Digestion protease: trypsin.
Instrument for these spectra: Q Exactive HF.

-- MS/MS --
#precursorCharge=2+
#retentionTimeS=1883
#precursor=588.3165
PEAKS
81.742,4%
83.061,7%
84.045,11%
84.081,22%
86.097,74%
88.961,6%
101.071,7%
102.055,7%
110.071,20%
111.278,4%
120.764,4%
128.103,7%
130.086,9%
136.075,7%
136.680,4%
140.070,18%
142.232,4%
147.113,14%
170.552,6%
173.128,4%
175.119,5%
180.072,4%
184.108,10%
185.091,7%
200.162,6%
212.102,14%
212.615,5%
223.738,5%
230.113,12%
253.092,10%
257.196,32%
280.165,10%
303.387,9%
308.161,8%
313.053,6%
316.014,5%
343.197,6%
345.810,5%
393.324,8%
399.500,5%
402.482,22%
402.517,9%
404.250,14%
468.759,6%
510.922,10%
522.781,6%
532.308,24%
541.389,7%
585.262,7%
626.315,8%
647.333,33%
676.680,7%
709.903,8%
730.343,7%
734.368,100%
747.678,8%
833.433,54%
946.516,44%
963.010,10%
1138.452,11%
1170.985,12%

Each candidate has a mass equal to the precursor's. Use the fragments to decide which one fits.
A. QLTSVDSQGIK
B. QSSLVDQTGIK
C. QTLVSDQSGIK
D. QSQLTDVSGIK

QTLVSDQSGIK, option C. Matched b and y ions by option: 5 for A, 1 for B, 9 for C and 2 for D.

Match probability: 99%
Assigned peaks: 84.045 is imm(Q-NH3) | 84.081 is imm(K-NH3) | 86.097 is imm(L/I) | 101.071 is a1 | 130.086 is y1-NH3 | 147.113 is y1 | 212.102 is b2-H2O | 230.113 is b2 | 343.197 is b3 | 404.250 is y4 | 532.308 is y5 | 626.315 is b6-H2O | 647.333 is y6 | 734.368 is y7 | 833.433 is y8 | 946.516 is y9